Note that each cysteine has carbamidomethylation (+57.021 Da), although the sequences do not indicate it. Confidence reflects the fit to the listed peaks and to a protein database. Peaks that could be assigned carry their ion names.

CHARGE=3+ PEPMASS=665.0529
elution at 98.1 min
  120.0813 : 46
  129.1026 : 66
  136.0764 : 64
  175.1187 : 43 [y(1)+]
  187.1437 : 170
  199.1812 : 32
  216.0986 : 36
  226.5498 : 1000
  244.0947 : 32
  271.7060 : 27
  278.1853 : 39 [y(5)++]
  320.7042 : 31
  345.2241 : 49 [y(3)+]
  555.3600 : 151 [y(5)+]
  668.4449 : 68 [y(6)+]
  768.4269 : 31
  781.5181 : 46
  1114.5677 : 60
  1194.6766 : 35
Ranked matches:
1. AAIGQATATLANELLPLGIR (90%)
Mods: none | Theoretical neutral mass: 1992.1368 Da | Mass error: +0.0 ppm | Share of listed intensity explained: 17% | Backbone bonds with an ion: 4 of 19 | Source protein: NAD-binding protein (FOMPIDRAFT_1031573, S8E4I5) | Position in protein: 207-226 | Observed mass: 1992.137 Da

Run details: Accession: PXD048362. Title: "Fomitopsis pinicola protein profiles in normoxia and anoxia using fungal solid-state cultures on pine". The sample was sourced from Fomitopsis pinicola. Peptides were generated by digestion with trypsin. Mass spectrometer used: Orbitrap Exploris 480.